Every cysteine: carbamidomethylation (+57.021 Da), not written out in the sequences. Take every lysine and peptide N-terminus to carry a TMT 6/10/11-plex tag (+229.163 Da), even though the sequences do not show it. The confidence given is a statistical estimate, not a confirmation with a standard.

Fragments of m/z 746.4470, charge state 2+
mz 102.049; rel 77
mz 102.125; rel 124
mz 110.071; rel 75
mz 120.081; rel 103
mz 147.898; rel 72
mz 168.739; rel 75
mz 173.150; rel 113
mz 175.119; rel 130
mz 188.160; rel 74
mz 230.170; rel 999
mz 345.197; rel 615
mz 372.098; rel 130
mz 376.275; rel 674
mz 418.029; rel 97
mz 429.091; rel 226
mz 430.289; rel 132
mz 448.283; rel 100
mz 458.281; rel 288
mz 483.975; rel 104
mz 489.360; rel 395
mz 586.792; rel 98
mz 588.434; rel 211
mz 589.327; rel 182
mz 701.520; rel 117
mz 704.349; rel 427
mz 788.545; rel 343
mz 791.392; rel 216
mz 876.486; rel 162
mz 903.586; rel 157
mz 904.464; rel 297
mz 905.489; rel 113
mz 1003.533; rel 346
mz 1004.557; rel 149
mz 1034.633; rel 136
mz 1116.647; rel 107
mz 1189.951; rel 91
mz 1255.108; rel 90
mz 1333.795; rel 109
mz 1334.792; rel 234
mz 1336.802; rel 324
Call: DIMDSLVLK
Chance of being right: 99%
Molecular formula: C61[13C]8H120N12[15N]2O19S
Bonds covered: 8 of 8
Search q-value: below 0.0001
Protein: Leucine rich repeat containing 47 (Lrrc47, F1LT49)
Species: Rattus norvegicus
Stretches of unproven order: none
Annotation: 230.170 whole tag; 345.197 b_1; 376.275 y_1; 430.289 a_2; 458.281 b_2; 489.360 y_2; 588.434 y_3; 589.327 b_3; 701.520 y_4; 704.349 b_4; 788.545 y_5; 904.464 b_6; 1003.533 b_7

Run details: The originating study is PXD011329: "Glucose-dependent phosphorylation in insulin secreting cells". Organism: Rattus norvegicus. Conditions of this sample: strain: INS-1E; material: cell lysate; medium: Krebs-Ringer bicarbonate HEPES buffer; multiplexed conditions: high glucose 16.7 mM and low glucose 2.5 mM at 5, 30 and 60 min. Protease used: trypsin. Mass spectrometer: LTQ Orbitrap Elite.